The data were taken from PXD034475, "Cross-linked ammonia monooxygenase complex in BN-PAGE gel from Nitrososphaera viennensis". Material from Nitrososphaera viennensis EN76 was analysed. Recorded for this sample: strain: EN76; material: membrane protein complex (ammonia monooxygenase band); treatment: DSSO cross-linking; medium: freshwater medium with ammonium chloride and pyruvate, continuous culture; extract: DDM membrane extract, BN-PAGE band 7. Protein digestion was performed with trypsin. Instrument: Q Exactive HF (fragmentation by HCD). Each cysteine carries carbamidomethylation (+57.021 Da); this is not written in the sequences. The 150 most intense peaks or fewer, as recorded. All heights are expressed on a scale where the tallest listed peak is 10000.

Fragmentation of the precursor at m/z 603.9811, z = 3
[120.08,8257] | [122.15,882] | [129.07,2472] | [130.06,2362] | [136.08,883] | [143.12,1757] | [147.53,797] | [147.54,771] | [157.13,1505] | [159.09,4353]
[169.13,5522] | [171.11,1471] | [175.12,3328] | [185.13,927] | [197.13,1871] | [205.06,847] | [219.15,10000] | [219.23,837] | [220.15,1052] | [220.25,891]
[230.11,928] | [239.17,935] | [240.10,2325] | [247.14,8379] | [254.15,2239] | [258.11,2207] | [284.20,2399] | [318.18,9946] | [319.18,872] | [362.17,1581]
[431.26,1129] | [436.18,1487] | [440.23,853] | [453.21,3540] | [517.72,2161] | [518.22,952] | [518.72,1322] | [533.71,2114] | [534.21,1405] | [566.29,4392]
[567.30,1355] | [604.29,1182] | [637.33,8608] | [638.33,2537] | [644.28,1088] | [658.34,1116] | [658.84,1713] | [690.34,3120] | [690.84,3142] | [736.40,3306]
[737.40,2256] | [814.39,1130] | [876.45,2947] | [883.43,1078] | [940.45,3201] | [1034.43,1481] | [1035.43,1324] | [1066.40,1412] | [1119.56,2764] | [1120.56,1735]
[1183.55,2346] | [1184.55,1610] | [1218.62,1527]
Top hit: FVALPVGWGM[+15.9949]VAIYDR [0.99]
Mass error: -3.8 ppm
Intensity explained: 80%
Backbone bonds with an ion: 11 of 15
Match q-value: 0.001
Peak identities: 120.08 Imm-F, 136.08 Imm-Y, 143.12 int VA-CO, 157.13 int AL-CO, 159.09 Imm-W, 169.13 int PV-CO, 171.11 int VA, 175.12 y1+, 185.13 int AL, 197.13 int PV, 205.06 int GM[+15.9949], 219.15 a2+, 220.15 a2+ isotope, 247.14 b2+, 254.15 int PVG, 284.20 int VAL, 318.18 b3+, 319.18 b3+ isotope, 431.26 b4+, 436.18 y3-NH3+, 440.23 int PVGW, 453.21 y3+, 566.29 y4+, 567.30 y4+ isotope, 637.33 y5+, 638.33 y5+ isotope, 644.28 int PVGWGM[+15.9949], 658.34 y12-CH4SO++, 658.84 y12-CH4SO++ isotope, 690.34 y12++, 690.84 y12++ isotope, 736.40 y6+, 737.40 y6+ isotope, 876.45 y8-CH4SO+, 883.43 y7+, 940.45 y8+, 1119.56 y10-CH4SO+, 1120.56 y10-CH4SO+ isotope, 1183.55 y10+, 1184.55 y10+ isotope, 1218.62 y11-CH4SO+